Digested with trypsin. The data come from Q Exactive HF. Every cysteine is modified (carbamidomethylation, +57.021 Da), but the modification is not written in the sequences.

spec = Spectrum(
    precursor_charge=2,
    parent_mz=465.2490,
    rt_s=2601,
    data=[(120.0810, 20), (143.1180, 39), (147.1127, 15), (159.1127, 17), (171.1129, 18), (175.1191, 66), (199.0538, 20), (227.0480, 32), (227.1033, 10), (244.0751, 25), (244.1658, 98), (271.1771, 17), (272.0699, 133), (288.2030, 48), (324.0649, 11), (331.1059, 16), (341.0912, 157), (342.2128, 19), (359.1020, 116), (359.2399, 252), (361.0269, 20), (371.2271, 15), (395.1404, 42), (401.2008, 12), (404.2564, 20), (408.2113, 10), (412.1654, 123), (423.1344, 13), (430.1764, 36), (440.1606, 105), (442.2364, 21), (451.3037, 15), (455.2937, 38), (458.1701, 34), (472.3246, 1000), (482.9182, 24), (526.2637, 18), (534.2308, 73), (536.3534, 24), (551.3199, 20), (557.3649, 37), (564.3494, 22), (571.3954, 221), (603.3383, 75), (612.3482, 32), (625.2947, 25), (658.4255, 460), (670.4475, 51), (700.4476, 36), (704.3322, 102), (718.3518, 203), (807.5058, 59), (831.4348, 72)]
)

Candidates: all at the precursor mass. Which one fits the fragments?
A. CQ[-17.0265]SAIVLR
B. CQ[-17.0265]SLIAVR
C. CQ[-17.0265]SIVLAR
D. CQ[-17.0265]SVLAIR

D = CQ[-17.0265]SVLAIR. The b and y ions that match come to 6 for A, 5 for B, 6 for C and 9 for D.

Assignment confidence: good
Marked peaks:
m/z 472.3246: y4
m/z 658.4255: y6
m/z 359.2399: y3
m/z 571.3954: y5
m/z 341.0912: b3-H2O
m/z 272.0699: b2
m/z 359.1020: b3
m/z 440.1606: b4-H2O
m/z 175.1191: y1
m/z 288.2030: y2
m/z 455.2937: y4-NH3
m/z 430.1764: a4
m/z 458.1701: b4
m/z 244.0751: a2
m/z 342.2128: y3-NH3
m/z 271.1771: y2-NH3
m/z 331.1059: a3
m/z 371.2271: internal SVLA